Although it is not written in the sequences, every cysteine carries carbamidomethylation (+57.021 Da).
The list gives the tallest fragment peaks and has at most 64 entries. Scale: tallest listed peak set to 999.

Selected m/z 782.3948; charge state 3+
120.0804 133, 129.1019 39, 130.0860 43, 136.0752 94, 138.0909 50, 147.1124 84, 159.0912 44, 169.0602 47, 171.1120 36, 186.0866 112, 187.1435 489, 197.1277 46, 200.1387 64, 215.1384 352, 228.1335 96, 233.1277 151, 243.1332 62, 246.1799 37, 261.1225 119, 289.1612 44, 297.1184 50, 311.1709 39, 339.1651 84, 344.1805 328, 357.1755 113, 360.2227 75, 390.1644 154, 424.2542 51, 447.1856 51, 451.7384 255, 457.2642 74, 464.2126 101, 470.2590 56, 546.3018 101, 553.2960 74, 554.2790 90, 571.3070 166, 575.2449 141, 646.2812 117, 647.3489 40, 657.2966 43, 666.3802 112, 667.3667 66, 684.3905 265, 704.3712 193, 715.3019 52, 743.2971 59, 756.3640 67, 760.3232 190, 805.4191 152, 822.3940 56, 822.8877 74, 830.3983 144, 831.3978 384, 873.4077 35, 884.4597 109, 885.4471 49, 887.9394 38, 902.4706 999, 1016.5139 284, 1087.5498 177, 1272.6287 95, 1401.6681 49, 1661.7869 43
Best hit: TLEINLPYEGQANPTGTWNVK
Confidence: near certain
Other possibilities: none found
Mods: none; Molecular formula: C105H161N27O34; Calculated mass: 2344.1699 Da; Matched intensity: 86%; Organism: Nitrososphaera viennensis; Precursor neutral mass: 2344.163 Da; Residues whose order the peaks leave open: T1-L2, P7-Y8, G10-Q11
Ion assignments:
120.0804 133 = unknown, 129.1019 39 = y1-H2O, 130.0860 43 = y1-NH3, 136.0752 94 = imm. Y, 138.0909 50 = unknown, 147.1124 84 = y1, 159.0912 44 = imm. W, 169.0602 47 = unknown, 171.1120 36 = unknown, 186.0866 112 = int(GQ), 187.1435 489 = a2, 197.1277 46 = b2-H2O, 200.1387 64 = int(IN-CO), 215.1384 352 = b2, 228.1335 96 = int(IN), 233.1277 151 = int(PY-CO), 243.1332 62 = int(LE), 246.1799 37 = y2, 261.1225 119 = int(PY), 289.1612 44 = unknown, 297.1184 50 = unknown, 311.1709 39 = unknown, 339.1651 84 = int(EIN-H2O), 344.1805 328 = b3, 357.1755 113 = int(EIN), 360.2227 75 = y3, 390.1644 154 = int(PYE), 424.2542 51 = unknown, 447.1856 51 = int(PYEG), 451.7384 255 = y8^2+, 457.2642 74 = b4, 464.2126 101 = unknown, 470.2590 56 = int(LEIN), 546.3018 101 = y4, 553.2960 74 = b5-H2O, 554.2790 90 = b5-NH3, 571.3070 166 = b5, 575.2449 141 = int(PYEGQ), 646.2812 117 = int(PYEGQA), 647.3489 40 = y5, 657.2966 43 = int(PTGTWN), 666.3802 112 = b6-H2O, 667.3667 66 = b6-NH3, 684.3905 265 = b6, 704.3712 193 = y6, 715.3019 52 = unknown, 743.2971 59 = unknown, 756.3640 67 = unknown, 760.3232 190 = unknown, 805.4191 152 = y7, 822.3940 56 = y15-H2O^2+, 822.8877 74 = y15-NH3^2+, 830.3983 144 = unknown, 831.3978 384 = y15^2+, 873.4077 35 = unknown, 884.4597 109 = y8-H2O, 885.4471 49 = y8-NH3, 887.9394 38 = y16^2+, 902.4706 999 = y8, 1016.5139 284 = y9, 1087.5498 177 = y10, 1272.6287 95 = y12, 1401.6681 49 = y13, 1661.7869 43 = y15

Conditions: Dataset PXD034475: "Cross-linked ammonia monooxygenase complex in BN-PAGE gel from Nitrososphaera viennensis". Organism(s): Nitrososphaera viennensis EN76. The sample: strain: EN76; material: membrane protein complex (ammonia monooxygenase band); treatment: DSSO cross-linking; medium: freshwater medium with ammonium chloride and pyruvate, continuous culture; extract: DDM membrane extract, BN-PAGE band 7. The protease used was trypsin. Instrument: Q Exactive HF, HCD.